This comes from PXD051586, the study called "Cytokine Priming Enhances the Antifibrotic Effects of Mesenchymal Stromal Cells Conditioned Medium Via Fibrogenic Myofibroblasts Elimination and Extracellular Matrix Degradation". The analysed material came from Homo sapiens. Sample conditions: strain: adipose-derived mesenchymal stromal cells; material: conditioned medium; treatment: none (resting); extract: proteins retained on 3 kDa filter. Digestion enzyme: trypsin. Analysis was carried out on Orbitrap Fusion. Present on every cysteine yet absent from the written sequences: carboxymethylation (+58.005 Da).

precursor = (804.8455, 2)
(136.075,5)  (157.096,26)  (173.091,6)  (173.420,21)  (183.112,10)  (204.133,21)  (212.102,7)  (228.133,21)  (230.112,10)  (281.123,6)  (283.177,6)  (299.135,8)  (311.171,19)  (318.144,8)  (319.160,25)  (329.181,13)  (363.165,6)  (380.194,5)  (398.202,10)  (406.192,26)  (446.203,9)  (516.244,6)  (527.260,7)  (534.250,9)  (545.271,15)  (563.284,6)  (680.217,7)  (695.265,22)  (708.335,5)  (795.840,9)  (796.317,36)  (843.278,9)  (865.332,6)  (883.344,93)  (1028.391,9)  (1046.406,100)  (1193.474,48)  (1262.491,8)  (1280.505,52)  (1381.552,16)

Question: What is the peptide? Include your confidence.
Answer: VGATSFYSTCQSN[+0.9840]GK
Match confidence: high, 99%

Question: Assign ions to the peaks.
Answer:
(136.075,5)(immonium Y)  (157.096,26)(b2)  (173.091,6)(int(AT))  (173.420,21)(?)  (183.112,10)(?)  (204.133,21)(y2)  (212.102,7)(int(GAT-H2O))  (228.133,21)(b3)  (230.112,10)(int(GAT))  (281.123,6)(?)  (283.177,6)(?)  (299.135,8)(?)  (311.171,19)(b4-H2O)  (318.144,8)(?)  (319.160,25)(y3)  (329.181,13)(b4)  (363.165,6)(?)  (380.194,5)(?)  (398.202,10)(b5-H2O)  (406.192,26)(y4)  (446.203,9)(?)  (516.244,6)(y5-H2O)  (527.260,7)(?)  (534.250,9)(y5)  (545.271,15)(b6-H2O)  (563.284,6)(b6)  (680.217,7)(?)  (695.265,22)(y6)  (708.335,5)(b7-H2O)  (795.840,9)(p-H2O^2)  (796.317,36)(y7)  (843.278,9)(?)  (865.332,6)(y8-H2O)  (883.344,93)(y8)  (1028.391,9)(y9-H2O)  (1046.406,100)(y9)  (1193.474,48)(y10)  (1262.491,8)(y11-H2O)  (1280.505,52)(y11)  (1381.552,16)(y12)

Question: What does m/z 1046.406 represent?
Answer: The signal at m/z 1046.406 corresponds to y9, namely the last 9 residues (YSTCQSNGK), charge 1+.

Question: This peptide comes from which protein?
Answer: Complement C1s subcomponent (C1S, P09871), residues 332 to 346.

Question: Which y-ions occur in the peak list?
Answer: y2, y3, y4, y5, y6, y7, y8, y9, y10, y11 and y12.